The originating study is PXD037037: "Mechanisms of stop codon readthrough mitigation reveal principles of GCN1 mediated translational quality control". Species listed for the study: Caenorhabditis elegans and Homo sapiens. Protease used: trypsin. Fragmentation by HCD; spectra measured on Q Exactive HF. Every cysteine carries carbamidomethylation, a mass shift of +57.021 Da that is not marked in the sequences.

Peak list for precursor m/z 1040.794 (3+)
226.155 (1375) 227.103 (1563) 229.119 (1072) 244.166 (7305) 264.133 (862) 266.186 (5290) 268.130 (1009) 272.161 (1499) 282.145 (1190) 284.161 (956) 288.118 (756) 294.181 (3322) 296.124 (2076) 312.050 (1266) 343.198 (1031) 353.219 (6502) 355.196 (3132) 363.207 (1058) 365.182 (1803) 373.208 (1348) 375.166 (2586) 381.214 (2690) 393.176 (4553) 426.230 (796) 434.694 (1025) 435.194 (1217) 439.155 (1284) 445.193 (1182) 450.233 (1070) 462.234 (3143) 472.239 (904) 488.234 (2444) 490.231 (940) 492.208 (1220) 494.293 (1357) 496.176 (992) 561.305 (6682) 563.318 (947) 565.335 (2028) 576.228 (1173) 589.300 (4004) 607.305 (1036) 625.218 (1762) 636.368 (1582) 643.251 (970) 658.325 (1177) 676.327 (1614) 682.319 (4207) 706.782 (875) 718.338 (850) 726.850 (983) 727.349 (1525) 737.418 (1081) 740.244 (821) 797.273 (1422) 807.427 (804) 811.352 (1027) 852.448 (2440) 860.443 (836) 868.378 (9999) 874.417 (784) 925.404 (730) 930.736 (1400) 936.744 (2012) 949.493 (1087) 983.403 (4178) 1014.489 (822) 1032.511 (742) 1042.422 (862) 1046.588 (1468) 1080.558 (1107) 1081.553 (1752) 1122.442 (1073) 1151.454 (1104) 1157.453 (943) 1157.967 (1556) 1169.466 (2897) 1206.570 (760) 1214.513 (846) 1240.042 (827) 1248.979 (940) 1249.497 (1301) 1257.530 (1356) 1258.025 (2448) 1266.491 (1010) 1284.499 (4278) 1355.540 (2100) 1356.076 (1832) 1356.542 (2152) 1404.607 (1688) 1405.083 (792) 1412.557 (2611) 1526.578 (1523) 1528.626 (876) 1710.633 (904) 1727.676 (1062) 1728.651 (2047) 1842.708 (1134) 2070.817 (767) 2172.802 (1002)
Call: EPSPPVSLAATDLDSNNGADEGN[Deamidated]GEGHDEPK
Probability correct: 98%
PTMs: deamidation on N23; Chemical formula: C127H194N36O56; Theoretical neutral mass: 3119.3439 Da; Share of listed intensity explained: 56%; Backbone bonds with an ion: 19 of 30; Protein match: ANK_REP_REGION domain-containing protein (CELE_R31.2, Q22015); Position in protein: 324-354; Taxon: Caenorhabditis elegans; Measured neutral mass: 3119.360 Da; Order not fixed by the main ion series: E1-P2, S3-V6, S7-L8, D12-L13, S15-N16, E21-G22, G26-H27, P30-K31
Identified fragments: 226.16 is y2-18, 227.10 is b2, 229.12 is int. DL, 244.17 is y2, 264.13 is int. PSP-18, 272.16 is int. SLA, 282.15 is int. PSP, 284.16 is int. PVS, 288.12 is int. ATD, 294.18 is int. PPV, 296.12 is b3-18, 343.20 is int. SLAA, 355.20 is y3-18, 373.21 is y3, 381.21 is int. SPPV, 393.18 is b4-18, 434.69 is y8^2+, 439.16 is int. EGHD, 445.19 is int. TDLD, 488.23 is y4, 490.23 is b5-18, 492.21 is y9^2+, 565.34 is int. PPVSLA, 576.23 is y11-18^2+, 589.30 is b6-18, 607.31 is b6, 676.33 is b7-18, 682.32 is y6, 706.78 is y14^2+, 807.43 is b8, 811.35 is y7, 860.44 is b9-18, 868.38 is y8, 949.49 is b10, 983.40 is y9, 1151.45 is y11-18, 1169.47 is y11, 1257.53 is y25^2+, 1258.03 is y25^2+ isotope, 1266.49 is y12-18, 1284.50 is y12, 1355.54 is y13, 1356.54 is y13 isotope, 1412.56 is y14, 1526.58 is y15, 1710.63 is y17-17, 1727.68 is y17, 1842.71 is y18, 2070.82 is y20